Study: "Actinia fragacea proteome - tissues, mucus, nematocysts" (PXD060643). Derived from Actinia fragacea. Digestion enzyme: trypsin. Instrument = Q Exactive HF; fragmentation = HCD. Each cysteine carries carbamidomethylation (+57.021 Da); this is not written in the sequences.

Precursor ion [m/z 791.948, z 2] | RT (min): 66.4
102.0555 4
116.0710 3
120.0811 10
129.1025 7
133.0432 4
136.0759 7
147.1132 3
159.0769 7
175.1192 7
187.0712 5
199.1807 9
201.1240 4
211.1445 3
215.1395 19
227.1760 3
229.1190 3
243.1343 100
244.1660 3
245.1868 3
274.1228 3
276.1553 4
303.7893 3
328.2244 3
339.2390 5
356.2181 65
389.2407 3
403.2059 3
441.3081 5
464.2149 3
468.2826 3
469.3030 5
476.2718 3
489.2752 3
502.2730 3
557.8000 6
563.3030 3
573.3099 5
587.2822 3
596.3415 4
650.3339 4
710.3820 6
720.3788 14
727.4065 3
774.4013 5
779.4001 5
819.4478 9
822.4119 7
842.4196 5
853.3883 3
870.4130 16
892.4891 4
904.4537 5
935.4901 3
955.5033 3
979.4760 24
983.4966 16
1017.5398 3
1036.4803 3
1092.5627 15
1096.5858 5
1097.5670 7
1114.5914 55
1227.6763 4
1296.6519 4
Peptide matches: {"IEIIPLKEQNCLI": 0.99}
Elemental formula: C71H123N17O21S
Monoisotopic mass: 1581.8800 Da
Bond coverage: 6 of 12
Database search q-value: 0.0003
Residues the ladder does not order: I1-E2, K7-C11
Peak labels:
102.06  imm E
133.04  imm C(cam)
211.14  int IP
215.14  a2
227.18  y2-H2O
243.13  b2
245.19  y2
274.12  int CL
328.22  a3
339.24  int PLK
356.22  b3
441.31  a4
468.28  int PLKE
469.30  b4
557.80  y9^2+
596.34  int PLKEQ
710.38  int PLKEQN
904.45  y7
1017.54  y8
1096.59  y9-H2O
1097.57  y9-NH3
1114.59  y9
1227.68  y10